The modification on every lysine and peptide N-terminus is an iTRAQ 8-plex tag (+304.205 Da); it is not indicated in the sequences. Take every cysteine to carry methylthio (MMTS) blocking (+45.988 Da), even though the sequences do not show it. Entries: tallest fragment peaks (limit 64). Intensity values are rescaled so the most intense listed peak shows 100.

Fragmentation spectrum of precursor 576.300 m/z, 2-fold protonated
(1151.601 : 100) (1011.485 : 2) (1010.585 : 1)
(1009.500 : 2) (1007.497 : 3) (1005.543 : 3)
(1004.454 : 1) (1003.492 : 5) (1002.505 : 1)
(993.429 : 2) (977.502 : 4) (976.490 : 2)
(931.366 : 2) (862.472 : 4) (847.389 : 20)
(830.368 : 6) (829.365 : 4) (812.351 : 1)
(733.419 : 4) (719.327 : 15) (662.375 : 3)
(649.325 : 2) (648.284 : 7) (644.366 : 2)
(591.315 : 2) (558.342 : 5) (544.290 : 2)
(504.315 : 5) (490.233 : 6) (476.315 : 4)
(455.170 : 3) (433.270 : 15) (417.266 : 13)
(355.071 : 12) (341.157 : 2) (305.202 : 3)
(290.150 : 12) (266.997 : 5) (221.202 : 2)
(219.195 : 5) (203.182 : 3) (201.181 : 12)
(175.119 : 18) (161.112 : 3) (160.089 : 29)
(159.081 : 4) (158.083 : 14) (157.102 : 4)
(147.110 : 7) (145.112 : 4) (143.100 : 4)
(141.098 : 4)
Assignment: QASAAEDR (99%)
Modified residues: only the fixed ones
Monoisotopic mass: 1150.5885 Da
Intensity explained: 50%
From protein: Lamin-B2 (LMNB2, Q03252)
Species: Homo sapiens
Measured neutral mass: 1150.585 Da
Interpreted peaks: 175.119 [y1], 290.150 [y2], 433.270 [b1], 476.315 [a2], 490.233 [y4], 504.315 [b2], 644.366 [b4-H2O], 648.284 [y6], 662.375 [b4], 719.327 [y7], 733.419 [b5], 862.472 [b6], 977.502 [b7], 1151.601 [p]

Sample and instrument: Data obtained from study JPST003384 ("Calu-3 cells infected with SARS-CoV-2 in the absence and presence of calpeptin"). Sample source (organism): Homo sapiens. Sample conditions: strain: Calu-3; material: cells. Enzyme used for proteolysis: trypsin. Spectra from TripleTOF 5600.